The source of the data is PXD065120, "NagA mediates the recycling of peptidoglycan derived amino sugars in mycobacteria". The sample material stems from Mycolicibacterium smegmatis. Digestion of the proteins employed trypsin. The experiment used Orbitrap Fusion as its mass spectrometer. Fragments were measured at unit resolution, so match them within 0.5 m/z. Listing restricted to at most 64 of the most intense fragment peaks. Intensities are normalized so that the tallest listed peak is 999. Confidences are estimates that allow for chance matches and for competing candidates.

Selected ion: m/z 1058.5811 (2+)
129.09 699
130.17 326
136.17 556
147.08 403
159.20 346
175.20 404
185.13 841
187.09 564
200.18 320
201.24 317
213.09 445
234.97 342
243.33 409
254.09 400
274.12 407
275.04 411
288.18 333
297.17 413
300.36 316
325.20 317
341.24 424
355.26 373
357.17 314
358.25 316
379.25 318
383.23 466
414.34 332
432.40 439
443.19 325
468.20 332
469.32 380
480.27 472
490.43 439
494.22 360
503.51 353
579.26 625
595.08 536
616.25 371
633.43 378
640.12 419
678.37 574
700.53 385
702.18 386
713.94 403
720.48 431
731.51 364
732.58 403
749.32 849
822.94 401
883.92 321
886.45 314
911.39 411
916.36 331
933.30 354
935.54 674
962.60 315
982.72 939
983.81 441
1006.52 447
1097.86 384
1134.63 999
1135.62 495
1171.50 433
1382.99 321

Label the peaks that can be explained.
147.08,y1
275.04,y3
982.72,y10
579.26,b6
678.37,b7
749.32,b8
935.54,b9
1006.52,b10
1134.63,b11
129.09,y1-H2O
159.20,imm. W
983.81,y10 isotope
1135.62,b11 isotope

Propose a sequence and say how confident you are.
AAIDHAVAWAQPGDIVLIAGK, secure